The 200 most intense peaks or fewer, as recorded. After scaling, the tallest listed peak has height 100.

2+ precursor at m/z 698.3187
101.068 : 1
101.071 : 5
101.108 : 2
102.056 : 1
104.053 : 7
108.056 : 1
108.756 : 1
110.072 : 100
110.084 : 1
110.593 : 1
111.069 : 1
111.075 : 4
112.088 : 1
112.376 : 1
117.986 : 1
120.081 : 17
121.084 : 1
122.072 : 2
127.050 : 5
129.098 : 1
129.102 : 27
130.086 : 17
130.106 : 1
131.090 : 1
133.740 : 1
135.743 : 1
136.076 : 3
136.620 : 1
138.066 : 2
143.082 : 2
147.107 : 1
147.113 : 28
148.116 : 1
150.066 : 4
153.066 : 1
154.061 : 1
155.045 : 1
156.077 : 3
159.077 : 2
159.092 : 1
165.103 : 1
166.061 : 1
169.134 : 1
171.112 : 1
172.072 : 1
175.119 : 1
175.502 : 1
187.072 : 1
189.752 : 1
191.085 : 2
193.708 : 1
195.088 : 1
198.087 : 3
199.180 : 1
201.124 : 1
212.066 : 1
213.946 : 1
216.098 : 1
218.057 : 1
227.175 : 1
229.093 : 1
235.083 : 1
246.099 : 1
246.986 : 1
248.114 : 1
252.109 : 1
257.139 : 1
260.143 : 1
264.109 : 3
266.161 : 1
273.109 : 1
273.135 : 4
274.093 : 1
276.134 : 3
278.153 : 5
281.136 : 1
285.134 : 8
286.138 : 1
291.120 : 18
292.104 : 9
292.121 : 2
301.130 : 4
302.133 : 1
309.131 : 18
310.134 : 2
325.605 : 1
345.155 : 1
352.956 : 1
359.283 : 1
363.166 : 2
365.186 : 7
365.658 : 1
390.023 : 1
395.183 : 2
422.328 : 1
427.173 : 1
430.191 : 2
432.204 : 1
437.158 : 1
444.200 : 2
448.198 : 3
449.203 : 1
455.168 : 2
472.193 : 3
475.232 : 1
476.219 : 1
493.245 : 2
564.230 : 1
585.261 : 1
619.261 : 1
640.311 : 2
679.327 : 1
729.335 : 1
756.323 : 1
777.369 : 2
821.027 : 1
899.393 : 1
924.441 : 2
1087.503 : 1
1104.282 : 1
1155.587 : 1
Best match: GNHYFHFQSMK, 99%
Modifications: none
Chemical formula: C64H86N18O16S
Error: +2.8 ppm
Cleavages seen: 9 of 10
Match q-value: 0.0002
Order not fixed by the main ion series: G1-N2
Annotation:
101.07  Q immonium
101.11  K immonium
104.05  M immonium
110.07  H immonium
120.08  F immonium
121.08  F immonium isotope
129.10  y1-H2O
130.09  y1-NH3
130.11  y1-H2O isotope
131.09  y1-NH3 isotope
136.08  Y immonium
147.11  y1
148.12  y1 isotope
154.06  b2-H2O
155.05  b2-NH3
172.07  b2
198.09  internal-QS-H2O
216.10  internal-QS
252.11  internal-NH
257.14  internal-FH-CO
260.14  y2-H2O
276.13  internal-FQ
278.15  y2
281.14  a3
285.13  internal-FH
286.14  internal-FH isotope
291.12  b3-H2O
292.10  b3-NH3
292.12  b3-H2O isotope
301.13  b5-H2O++
309.13  b3
310.13  b3 isotope
345.16  internal-FQS-H2O
363.17  internal-FQS
365.19  y3
432.20  internal-FHF
444.20  a4
448.20  internal-HYF
449.20  internal-HYF isotope
455.17  b4-NH3
472.19  b4
475.23  y4-H2O
476.22  y4-NH3
493.25  y4
585.26  internal-HYFH
619.26  b5
640.31  y5
756.32  b6
777.37  y6
924.44  y7
1087.50  y8

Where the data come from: Sample conditions: organism: Vibrio anguillarum. Digestion of the proteins employed trypsin. The instrument was Q Exactive, and the fragmentation method was HCD.